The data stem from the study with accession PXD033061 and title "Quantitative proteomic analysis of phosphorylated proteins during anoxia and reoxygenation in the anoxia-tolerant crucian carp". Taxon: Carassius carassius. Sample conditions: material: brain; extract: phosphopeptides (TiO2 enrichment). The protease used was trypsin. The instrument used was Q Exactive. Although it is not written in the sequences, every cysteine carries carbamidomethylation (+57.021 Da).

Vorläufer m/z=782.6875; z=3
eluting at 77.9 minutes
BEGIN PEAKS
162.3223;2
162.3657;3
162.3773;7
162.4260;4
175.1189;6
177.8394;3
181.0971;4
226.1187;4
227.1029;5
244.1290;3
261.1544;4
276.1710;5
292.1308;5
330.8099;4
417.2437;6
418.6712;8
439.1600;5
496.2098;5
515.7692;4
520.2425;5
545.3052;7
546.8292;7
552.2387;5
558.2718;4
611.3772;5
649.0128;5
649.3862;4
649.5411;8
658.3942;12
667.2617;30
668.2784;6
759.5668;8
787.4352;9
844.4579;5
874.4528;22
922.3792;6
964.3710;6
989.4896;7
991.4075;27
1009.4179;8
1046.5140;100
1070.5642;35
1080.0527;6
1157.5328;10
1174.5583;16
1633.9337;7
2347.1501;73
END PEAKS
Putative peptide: DEHGIDPTGSYQGDSELQLER (prob. 0.99)
Mass error: -0.0 ppm | Explained intensity: 54% | Bonds covered: 14 of 20 | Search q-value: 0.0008 | Source protein: Tubulin beta chain (tubb2, A0A6P6JSG7)
Explained peaks: 1046.5140 -> y9 | 667.2617 -> b6 | 991.4075 -> b10-H2O | 874.4528 -> y7 | 1174.5583 -> y10 | 658.3942 -> y5 | 1157.5328 -> y10-NH3 | 787.4352 -> y6 | 1009.4179 -> b10 | 989.4896 -> y8 | 545.3052 -> y4 | 175.1189 -> y1 | 417.2437 -> y3 | 922.3792 -> b9 | 292.1308 -> internal YQ | 552.2387 -> b5 | 496.2098 -> b10-H2O^2+ | 439.1600 -> b4